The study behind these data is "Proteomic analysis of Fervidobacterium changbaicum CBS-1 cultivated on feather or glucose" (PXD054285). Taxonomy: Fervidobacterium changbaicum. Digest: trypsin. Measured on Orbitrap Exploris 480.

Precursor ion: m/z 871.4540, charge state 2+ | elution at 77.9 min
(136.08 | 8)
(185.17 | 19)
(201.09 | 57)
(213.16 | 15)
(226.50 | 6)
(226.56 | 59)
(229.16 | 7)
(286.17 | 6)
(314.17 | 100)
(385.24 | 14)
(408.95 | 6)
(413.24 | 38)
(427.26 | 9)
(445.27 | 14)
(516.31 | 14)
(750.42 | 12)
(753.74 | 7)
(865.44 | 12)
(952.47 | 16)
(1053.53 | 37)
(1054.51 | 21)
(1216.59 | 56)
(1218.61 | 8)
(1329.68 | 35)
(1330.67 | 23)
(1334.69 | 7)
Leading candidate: AELVIYTSDSFAGGIAK
Conf.: 0.99
PTMs: none
Chemical formula: C79H124N18O26
Matched intensity: 75%
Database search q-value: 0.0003
Protein: Thiamine ABC transporter substrate-binding protein (CBS1_09250, A0ABX5QUD6)
Residues: 22-38
Measured neutral mass: 1740.893 Da
Order not shown by the fragments: A1-E2, S10-F11, G13-K17
Peak assignments:
- 136.08: imm. Y
- 185.17: int LV-CO
- 201.09: b2
- 213.16: int LV
- 286.17: a3
- 314.17: b3
- 385.24: a4
- 413.24: b4
- 445.27: y5
- 516.31: y6
- 750.42: y8
- 865.44: y9
- 952.47: y10
- 1053.53: y11
- 1216.59: y12
- 1329.68: y13